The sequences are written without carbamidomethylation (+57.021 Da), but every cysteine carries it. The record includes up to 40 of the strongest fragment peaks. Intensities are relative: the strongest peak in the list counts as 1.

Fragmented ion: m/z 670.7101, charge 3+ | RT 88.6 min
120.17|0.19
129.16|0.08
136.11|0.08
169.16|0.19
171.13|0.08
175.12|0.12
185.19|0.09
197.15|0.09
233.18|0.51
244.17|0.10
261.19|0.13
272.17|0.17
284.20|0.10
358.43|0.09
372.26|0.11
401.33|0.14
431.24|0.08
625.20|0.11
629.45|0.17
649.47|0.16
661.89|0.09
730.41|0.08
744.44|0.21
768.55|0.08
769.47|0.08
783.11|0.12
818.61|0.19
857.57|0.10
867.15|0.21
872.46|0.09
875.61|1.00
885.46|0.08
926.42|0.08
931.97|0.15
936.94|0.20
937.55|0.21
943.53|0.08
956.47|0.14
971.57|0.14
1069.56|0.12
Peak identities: 175.12 = y(1); 401.33 = y(3); 629.45 = y(5); 744.44 = y(6); 857.57 = y(7); 971.57 = y(8); 783.11 = y(13)^2; 818.61 = y(14)^2; 875.61 = y(15)^2; 931.97 = y(16)^2; 261.19 = b(2); 926.42 = b(8); 120.17 = a(1); 233.18 = a(2)
Assignment: M[+15.9949]INANRPIINLDLDLLR
Est. probability: 99%
PTMs: oxidation on M1
Elemental formula: C87H152N26O26S
Theoretical neutral mass: 2009.1092 Da
Error: -0.4 ppm
Matched intensity: 52%
Bonds covered: 11 of 16
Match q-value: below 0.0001
Measured neutral mass: 2009.108 Da

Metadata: Recorded for this sample: organism: Salmonella enterica serovar Typhimurium; material: cells; medium: M9CA medium with glucose. The proteins were cleaved with trypsin. Instrument: Orbitrap Fusion Lumos. The fragment scans are low resolution (about ±0.5 m/z).